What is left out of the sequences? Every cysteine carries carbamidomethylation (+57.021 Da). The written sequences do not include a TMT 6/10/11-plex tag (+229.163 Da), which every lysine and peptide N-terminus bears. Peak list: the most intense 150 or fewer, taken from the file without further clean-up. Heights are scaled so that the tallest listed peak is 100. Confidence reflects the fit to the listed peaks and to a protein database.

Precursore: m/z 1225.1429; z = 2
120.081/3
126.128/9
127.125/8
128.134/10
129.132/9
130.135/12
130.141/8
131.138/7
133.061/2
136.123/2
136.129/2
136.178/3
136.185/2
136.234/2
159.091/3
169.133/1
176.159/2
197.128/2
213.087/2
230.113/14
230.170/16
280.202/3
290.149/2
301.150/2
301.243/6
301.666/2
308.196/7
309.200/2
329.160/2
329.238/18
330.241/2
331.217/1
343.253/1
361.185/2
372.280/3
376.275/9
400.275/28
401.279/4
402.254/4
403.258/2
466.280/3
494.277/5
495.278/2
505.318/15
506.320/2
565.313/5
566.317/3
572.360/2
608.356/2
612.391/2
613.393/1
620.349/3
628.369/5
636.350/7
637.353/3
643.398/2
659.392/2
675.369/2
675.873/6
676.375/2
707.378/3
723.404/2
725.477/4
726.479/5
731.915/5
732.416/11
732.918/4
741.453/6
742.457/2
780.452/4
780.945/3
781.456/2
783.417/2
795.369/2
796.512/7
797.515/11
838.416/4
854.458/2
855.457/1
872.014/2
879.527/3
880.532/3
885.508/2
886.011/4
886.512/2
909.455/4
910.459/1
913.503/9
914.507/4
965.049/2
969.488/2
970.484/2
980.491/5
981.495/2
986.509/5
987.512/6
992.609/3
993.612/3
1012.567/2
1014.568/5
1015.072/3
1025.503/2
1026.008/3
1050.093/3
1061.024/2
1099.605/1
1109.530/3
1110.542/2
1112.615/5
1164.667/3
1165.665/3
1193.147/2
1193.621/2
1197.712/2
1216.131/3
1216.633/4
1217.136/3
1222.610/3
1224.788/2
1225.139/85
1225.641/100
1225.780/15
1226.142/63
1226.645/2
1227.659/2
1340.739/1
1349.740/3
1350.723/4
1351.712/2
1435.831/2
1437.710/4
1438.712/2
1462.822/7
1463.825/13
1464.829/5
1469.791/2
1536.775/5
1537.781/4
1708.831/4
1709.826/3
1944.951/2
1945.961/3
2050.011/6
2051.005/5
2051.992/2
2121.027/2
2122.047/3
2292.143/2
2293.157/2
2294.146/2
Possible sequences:
1. VAPMLGDVSGALEAAMSDEK | secure, 99%
Theoretical neutral mass: 2448.2646 Da | Precursor mass error: +2.7 ppm | Explained intensity: 64% | Backbone bonds with an ion: 16 of 19 | From protein: Adenylosuccinate synthetase (purA, A0ABX6NJT5) | Location: 199-218 | Order taken from the database: P3-M4, G6-D7, G10-A11
What each peak is:
126.13 tag reporter
127.13 tag reporter
128.13 tag reporter
129.13 tag reporter
130.14 tag reporter
130.14 tag reporter
131.14 tag reporter
230.17 cleaved tag
301.24 a1
329.24 b1
330.24 b1 13C
372.28 a2
376.28 y1
400.28 b2
401.28 b2 13C
505.32 y2
506.32 y2 13C
620.35 y3
628.37 b4
707.38 y4
741.45 b5
742.46 b5 13C
838.42 y5
885.51 a7
909.46 y6
910.46 y6 13C
913.50 b7
914.51 b7 13C
980.49 y7
981.50 y7 13C
1012.57 b8
1025.50 y18^2
1026.01 y18^2 13C
1061.02 y19^2
1099.61 b9
1109.53 y8
1110.54 y8 13C
1216.13 prec-H2O^2
1216.63 prec-H2O^2 13C
1217.14 prec-H2O^2 13C2
1222.61 y9
1225.14 prec^2
1225.64 prec^2 13C
1226.14 prec^2 13C2
1226.65 prec^2 13C3
1227.66 b11
1340.74 b12
1437.71 y12
1438.71 y12 13C
1469.79 b13
1536.78 y13
1537.78 y13 13C
1708.83 y15
1709.83 y15 13C
1944.95 b18
1945.96 b18 13C
2050.01 y18
2051.01 y18 13C
2051.99 y18 13C2
2121.03 y19
2122.05 y19 13C

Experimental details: Origin (species): Oceanidesulfovibrio marinus. Recorded for this sample: run type: fraction series; strain: CS1; material: cells. Digested with trypsin. These are HCD spectra acquired on Q Exactive Plus.